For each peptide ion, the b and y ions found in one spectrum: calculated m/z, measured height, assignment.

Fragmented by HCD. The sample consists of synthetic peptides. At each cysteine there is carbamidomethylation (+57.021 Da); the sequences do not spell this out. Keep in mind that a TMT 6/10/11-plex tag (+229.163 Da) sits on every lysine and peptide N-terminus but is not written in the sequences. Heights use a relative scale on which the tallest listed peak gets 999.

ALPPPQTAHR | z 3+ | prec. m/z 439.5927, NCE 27
175.119, 70 "y1"
242.635, 20 "y4++"
301.207, 30 "b1"
312.178, 30 "y2"
355.191, 20 "y6++"
383.215, 50 "y3"
403.717, 60 "y7++"
414.291, 999 "b2"
452.243, 40 "y8++"
484.263, 190 "y4"
612.321, 130 "y5"
709.374, 460 "y6"
806.427, 70 "y7"

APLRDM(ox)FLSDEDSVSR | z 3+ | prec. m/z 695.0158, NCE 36
175.119, 422 "y1"
262.151, 89 "y2"
301.207, 333 "b1"
334.226, 111 "b4++"
361.219, 44 "y3"
391.740, 422 "b5++"
398.260, 44 "b2"
448.251, 999 "y4"
465.257, 67 "b6++"
511.344, 155 "b3"
538.792, 44 "b7++"
563.278, 133 "y5"
595.334, 67 "b8++"
638.850, 22 "b9++"
692.321, 511 "y6"
696.363, 222 "b10++"
760.884, 89 "b11++"
782.472, 44 "b5"
807.348, 178 "y7"
818.398, 377 "b12++"
861.914, 155 "b13++"
891.920, 111 "y15++"
894.380, 644 "y8"
911.448, 22 "b14++"
954.964, 44 "b15++"
1007.464, 266 "y9"
1154.532, 200 "y10"

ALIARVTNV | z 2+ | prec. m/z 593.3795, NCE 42
118.086, 40 "y1"
232.129, 140 "y2"
301.207, 539 "b1"
333.177, 70 "y3"
377.760, 420 "b5++"
414.291, 649 "b2"
477.819, 120 "b7++"
527.375, 999 "b3"
534.840, 130 "b8++"
588.346, 70 "y5"
598.413, 440 "b4"
659.383, 120 "y6"
754.514, 30 "b5"
772.468, 180 "y7"
885.552, 250 "y8"

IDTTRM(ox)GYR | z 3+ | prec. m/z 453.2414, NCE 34
175.119, 265 "y1"
338.182, 31 "y2"
343.254, 78 "b1"
395.204, 156 "y3"
408.742, 125 "b5++"
450.721, 484 "y7++"
458.281, 999 "b2"
508.235, 16 "y8++"
510.771, 62 "b7++"
542.239, 62 "y4"
559.329, 156 "b3"
592.303, 109 "b8++"
660.377, 62 "b4"